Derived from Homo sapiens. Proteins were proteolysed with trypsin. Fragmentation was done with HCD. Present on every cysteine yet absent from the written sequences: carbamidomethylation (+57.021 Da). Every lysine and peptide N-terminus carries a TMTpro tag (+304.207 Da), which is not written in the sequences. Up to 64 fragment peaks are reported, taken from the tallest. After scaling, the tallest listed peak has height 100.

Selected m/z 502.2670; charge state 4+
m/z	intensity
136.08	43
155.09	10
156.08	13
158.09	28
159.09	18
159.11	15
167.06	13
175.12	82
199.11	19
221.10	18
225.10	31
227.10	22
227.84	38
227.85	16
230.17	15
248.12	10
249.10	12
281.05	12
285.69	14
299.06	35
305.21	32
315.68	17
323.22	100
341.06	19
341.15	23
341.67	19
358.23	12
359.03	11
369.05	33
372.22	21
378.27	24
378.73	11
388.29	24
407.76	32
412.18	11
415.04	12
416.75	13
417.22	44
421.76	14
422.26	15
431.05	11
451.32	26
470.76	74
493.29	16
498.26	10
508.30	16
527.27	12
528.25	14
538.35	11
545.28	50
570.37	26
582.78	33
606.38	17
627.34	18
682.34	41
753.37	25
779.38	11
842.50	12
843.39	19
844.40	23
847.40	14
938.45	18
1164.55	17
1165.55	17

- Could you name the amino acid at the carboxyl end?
  Residue: arginine (R).

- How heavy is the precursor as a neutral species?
  It comes to 2005.039 Da, via (m/z − 1.00728) × 4.

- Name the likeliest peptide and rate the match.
  1) HSTIVPENAAHQGANR | 99%

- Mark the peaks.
  175.12 y1, 417.22 y4, 545.28 y5, 682.34 y6, 341.67 y6^2+, 753.37 y7, 938.45 y9, 1164.55 y11, 582.78 y11^2+, 315.68 b3^2+, 372.22 b4^2+, 842.50 b5, 421.76 b5^2+, 627.34 b9^2+, 158.09 y1-NH3, 528.25 y5-NH3, 341.15 internal-PEN, 412.18 internal-PENA, 305.21 cleaved tag, 422.26 b5^2+ isotope, 1165.55 y11 isotope

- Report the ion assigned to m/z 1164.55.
  m/z 1164.55 represents y11, namely the last 11 residues (PENAAHQGANR), charge 1+.

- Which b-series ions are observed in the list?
  b3, b4, b5 and b9.

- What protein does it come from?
  Endoribonuclease Dicer (DICER1, Q9UPY3), residues 1124 to 1139.